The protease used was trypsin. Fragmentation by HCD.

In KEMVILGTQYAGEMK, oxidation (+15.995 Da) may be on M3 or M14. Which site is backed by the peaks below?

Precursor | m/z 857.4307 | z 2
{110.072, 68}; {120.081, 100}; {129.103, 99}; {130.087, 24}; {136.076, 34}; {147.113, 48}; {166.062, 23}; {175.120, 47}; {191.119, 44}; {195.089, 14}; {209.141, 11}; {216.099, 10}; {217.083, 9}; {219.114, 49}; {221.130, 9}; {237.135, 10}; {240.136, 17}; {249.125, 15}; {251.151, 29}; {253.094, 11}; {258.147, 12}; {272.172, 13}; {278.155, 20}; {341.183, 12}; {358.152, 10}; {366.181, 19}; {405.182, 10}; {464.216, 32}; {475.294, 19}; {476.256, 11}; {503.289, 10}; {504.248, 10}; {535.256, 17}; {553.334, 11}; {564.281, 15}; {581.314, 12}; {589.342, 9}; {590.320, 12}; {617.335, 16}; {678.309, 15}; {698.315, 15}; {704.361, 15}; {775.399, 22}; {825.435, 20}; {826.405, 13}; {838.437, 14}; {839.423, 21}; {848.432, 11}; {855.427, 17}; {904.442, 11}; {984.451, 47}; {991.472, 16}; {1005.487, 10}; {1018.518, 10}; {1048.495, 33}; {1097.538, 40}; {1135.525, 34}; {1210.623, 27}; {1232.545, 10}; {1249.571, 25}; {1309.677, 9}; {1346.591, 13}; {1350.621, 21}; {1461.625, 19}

When tested against y4+ at 464.216, y9+ at 984.451 and y10+ at 1097.538, the placement at M3 holds and the placement at M14 does not. The answer is M3, corresponding to KEM[+15.9949]VILGTQYAGEMK.

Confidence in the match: 0.99
Identified fragments: y1-H2O+ at 129.103, y1-NH3+ at 130.087, imm Y at 136.076, y1+ at 147.113, b2-H2O+ at 240.136, b2+ at 258.147, y2+ at 278.155, b3-CH4SO+ at 341.183, b3+ at 405.182, y4+ at 464.216, a4+ at 476.256, b4+ at 504.248, y5+ at 535.256, b5-CH4SO+ at 553.334, a5+ at 589.342, b5+ at 617.335, y6+ at 698.315, parent-CH4SO++ at 825.435, parent-H2O++ at 848.432, y9+ at 984.451, y10+ at 1097.538, y11+ at 1210.623, y12+ at 1309.677
Probably mixed in: AFFTNSGSEANDTQVK, charge 2, m/z 858.40; its peaks: b2+ at 219.114, b3+ at 366.181, y5+ at 590.320, y6+ at 704.361, y7+ at 775.399, y8+ at 904.442, y9+ at 991.472, y10+ at 1048.495, y11+ at 1135.525, y12+ at 1249.571, y13+ at 1350.621